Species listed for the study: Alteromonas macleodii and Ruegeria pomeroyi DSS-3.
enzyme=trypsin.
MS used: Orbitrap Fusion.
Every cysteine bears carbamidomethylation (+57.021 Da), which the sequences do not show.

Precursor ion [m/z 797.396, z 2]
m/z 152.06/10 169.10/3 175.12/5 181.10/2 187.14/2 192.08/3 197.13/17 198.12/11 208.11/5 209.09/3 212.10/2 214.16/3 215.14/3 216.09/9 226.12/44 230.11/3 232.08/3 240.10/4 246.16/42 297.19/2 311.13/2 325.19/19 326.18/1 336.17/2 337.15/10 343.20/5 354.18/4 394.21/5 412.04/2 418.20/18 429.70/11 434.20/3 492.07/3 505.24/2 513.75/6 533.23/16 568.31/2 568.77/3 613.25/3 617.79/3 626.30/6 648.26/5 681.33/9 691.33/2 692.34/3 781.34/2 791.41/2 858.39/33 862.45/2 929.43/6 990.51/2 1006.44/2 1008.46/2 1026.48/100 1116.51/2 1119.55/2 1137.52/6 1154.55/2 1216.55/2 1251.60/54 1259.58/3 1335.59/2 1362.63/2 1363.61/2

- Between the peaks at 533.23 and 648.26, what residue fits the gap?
  The gap amounts to 115.03; the matching residue is aspartate (D) at residue mass 115.03.

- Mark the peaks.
  y1: 175.12
y2: 246.16
y4: 418.20
y5: 533.23
y6: 648.26
y8: 858.39
y8++: 429.70
y9: 929.43
y10: 1026.48
y10++: 513.75
y11: 1154.55
y12: 1251.60
y12++: 626.30
b2: 215.14
b3: 343.20
b5: 568.31
y10-H2O: 1008.46
y11-NH3: 1137.52
y11-H2O++: 568.77
y12-NH3++: 617.79
y13-NH3: 1362.63
y13-H2O++: 681.33
b2-H2O: 197.13
b3-H2O: 325.19
a2: 187.14
PA internal: 169.10
QP-CO internal: 198.12
TQ-H2O internal: 212.10
QP internal: 226.12
TQ internal: 230.11
QPQ internal: 354.18
PQPA internal: 394.21
PLDDGD internal: 613.25

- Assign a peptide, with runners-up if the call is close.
  LTQPQPAPLDDGDAR (prob. 99%)

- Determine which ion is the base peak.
  You are looking at y10 at m/z 1026.48, which corresponds to the last 10 residues (PAPLDDGDAR), charge 1+.